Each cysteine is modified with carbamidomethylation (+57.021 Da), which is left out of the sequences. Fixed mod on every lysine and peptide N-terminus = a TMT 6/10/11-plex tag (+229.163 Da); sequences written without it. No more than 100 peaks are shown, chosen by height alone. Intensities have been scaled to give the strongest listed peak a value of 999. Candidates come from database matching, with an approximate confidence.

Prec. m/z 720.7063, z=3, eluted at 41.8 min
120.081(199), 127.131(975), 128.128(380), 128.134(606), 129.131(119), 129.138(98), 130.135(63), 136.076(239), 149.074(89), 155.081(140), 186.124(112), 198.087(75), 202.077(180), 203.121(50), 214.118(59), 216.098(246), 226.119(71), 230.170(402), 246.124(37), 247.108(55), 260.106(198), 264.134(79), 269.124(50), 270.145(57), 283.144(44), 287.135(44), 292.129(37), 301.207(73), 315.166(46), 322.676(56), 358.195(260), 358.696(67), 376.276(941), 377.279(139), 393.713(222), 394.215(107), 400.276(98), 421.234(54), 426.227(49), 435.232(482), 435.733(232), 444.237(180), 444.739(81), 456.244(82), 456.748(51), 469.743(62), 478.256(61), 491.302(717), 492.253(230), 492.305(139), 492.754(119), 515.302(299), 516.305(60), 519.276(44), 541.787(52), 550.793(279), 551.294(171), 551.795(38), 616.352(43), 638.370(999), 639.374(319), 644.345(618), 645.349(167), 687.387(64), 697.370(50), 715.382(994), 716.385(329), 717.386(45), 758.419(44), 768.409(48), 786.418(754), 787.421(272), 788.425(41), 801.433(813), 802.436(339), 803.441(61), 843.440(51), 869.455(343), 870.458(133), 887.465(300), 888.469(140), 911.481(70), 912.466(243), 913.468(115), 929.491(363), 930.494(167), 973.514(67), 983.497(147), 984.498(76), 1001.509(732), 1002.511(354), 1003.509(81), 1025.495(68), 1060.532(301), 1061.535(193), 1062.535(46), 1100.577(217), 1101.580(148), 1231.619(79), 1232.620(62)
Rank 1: AVDEAATNVMQYFDK
Match probability: 0.99
Theoretical neutral mass: 2159.0975 Da
Matched intensity: 82%
Bond coverage: 14 of 14
Measured neutral mass: 2159.097 Da
Order taken from the database: none
Interpreted peaks: 638.37 y3, 715.38 b5, 127.13 reporter, 376.28 y1, 801.43 y4, 786.42 b6, 1001.51 b8, 491.30 y2, 644.35 b4, 128.13 reporter, 230.17 tag ion, 128.13 reporter, 929.49 y5, 1002.51 b8 iso1, 869.46 b7-H2O, 802.44 y4 iso1, 716.39 b5 iso1, 639.37 y3 iso1, 1060.53 y6, 887.47 b7, 515.30 b3, 787.42 b6 iso1, 216.10 internal TN, 912.47 y5-NH3, 136.08 immonium Y, 1100.58 b9, 120.08 immonium F, 260.11 internal MQ, 1061.54 y6 iso1, 930.49 y5 iso1, 645.35 b4 iso1, 1101.58 b9 iso1, 983.50 b8-H2O, 888.47 b7 iso1, 377.28 y1 iso1, 492.31 y2 iso1, 870.46 b7-H2O iso1, 129.13 reporter, 913.47 y5-NH3 iso1, 186.12 internal NV-CO, 129.14 reporter, 400.28 b2, 456.24 y5-H2O 2+, 1003.51 b8 iso2, 1231.62 b10, 264.13 internal QY-CO, 984.50 b8-H2O iso1, 198.09 internal TN-H2O, 301.21 b1, 911.48 y5-H2O, 973.51 a8, 687.39 a5, 130.14 reporter, 1232.62 b10 iso1, 803.44 y4 iso2, 516.31 b3 iso1, 214.12 internal NV, 456.75 y5-H2O 2+ iso1, 697.37 b5-H2O, 269.12 internal ATN-H2O, 768.41 b6-H2O, 315.17 internal TNV, 1062.54 y6 iso2, 717.39 b5 iso2, 287.14 internal ATN, 758.42 a6, 616.35 a4, 788.43 b6 iso2, 292.13 internal QY

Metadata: Sample origin: Chryseobacterium sp. P567. The sample: strain: WX1; material: cells; time: 24 h; medium: doxycycline degradation medium. Cleavage enzyme: trypsin. MS instrument: Orbitrap Exploris 480 | fragmentation: HCD.